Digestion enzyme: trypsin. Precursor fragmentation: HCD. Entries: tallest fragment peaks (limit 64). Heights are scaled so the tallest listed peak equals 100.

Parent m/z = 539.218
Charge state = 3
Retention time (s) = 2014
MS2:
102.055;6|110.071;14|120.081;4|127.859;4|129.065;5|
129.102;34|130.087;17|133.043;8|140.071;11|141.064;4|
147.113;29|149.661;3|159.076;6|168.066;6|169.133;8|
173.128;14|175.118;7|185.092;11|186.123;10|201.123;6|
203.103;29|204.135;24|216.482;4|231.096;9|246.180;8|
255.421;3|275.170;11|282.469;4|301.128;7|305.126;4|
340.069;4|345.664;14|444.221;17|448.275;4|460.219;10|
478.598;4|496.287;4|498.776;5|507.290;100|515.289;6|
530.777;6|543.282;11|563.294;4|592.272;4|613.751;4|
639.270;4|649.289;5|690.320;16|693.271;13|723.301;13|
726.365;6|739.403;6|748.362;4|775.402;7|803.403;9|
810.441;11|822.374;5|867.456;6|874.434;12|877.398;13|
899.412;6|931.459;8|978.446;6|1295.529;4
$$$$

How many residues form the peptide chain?
Its length is 13 residues.

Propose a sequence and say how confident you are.
1) TEC(cam)SC(cam)DHYDTTVK: 99%

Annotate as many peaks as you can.
102.055: E immonium; 110.071: H immonium; 129.102: y1-H2O; 130.087: y1-NH3; 133.043: C(cam) immonium; 147.113: y1; 203.103: a2; 231.096: b2; 246.180: y2; 448.275: y4; 563.294: y5; 693.271: y11++; 726.365: y6; 978.446: y8

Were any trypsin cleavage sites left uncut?
Zero missed sites.

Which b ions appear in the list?
b2.